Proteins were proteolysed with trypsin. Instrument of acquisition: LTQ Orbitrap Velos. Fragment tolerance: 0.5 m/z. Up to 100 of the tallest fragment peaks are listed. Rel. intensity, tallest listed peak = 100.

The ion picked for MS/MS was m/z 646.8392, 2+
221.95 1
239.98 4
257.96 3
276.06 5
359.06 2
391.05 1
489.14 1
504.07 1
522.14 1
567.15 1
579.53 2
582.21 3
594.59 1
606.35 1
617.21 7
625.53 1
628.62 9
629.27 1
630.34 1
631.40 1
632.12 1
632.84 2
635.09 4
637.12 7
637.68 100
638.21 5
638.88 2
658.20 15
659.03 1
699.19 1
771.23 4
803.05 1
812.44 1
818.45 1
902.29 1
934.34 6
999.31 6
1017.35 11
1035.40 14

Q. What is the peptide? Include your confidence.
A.
#1 EKTYLPAVDEK, 0.99

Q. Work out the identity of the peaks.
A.
precursor-H2O 2+: 637.68
y6: 658.20
y9: 1035.40
b9: 1017.35
b5-H2O: 617.21
b9-H2O: 999.31
y8: 934.34
y2: 276.06
b5: 635.09
y7: 771.23
b2-H2O: 239.98
y10 2+: 582.21
y3: 391.05
y6 isotope: 659.03

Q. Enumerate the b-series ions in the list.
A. b5 and b9.

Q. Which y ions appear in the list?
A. y2, y3, y6, y7, y8, y9 and y10.